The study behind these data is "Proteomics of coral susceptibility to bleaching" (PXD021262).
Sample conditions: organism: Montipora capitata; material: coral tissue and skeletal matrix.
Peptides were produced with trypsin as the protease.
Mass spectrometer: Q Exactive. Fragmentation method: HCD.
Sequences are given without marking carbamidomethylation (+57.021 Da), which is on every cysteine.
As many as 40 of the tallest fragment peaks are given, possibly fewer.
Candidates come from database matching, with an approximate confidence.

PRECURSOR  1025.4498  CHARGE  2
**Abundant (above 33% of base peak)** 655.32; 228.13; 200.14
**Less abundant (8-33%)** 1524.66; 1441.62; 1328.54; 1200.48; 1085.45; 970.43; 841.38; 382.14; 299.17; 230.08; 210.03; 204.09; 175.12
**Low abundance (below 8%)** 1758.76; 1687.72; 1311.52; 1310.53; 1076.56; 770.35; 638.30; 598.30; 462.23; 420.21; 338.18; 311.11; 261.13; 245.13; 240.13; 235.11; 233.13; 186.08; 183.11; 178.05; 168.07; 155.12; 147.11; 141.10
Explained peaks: 175.12: y1; 338.18: y2; 598.30: y4; 655.32: y5; 770.35: y6; 841.38: y7; 970.43: y8; 1085.45: y9; 1200.48: y10; 1328.54: y11; 1441.62: y12; 228.13: b2; 299.17: b3; 462.23: b4; 638.30: y5-17; 1310.53: y11-18; 1311.52: y11-17; 1524.66: y13-64; 1687.72: y14-64; 1758.76: y15-64; 200.14: a2; 233.13: internal M[Oxidation]L-28; 235.11: internal AY; 261.13: internal M[Oxidation]L; 311.11: internal YM[Oxidation]; 382.14: internal AYM[Oxidation]
Putative IDs:
- NIAYM[Oxidation]LQDDEADGPYYR	almost certain, 99%
Elemental formula: C89H128N22O32S | Calculated monoisotopic mass: 2048.8786 Da | Error: +3.2 ppm | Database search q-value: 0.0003 | Residues the ladder does not order: N1-I2, P14-Y15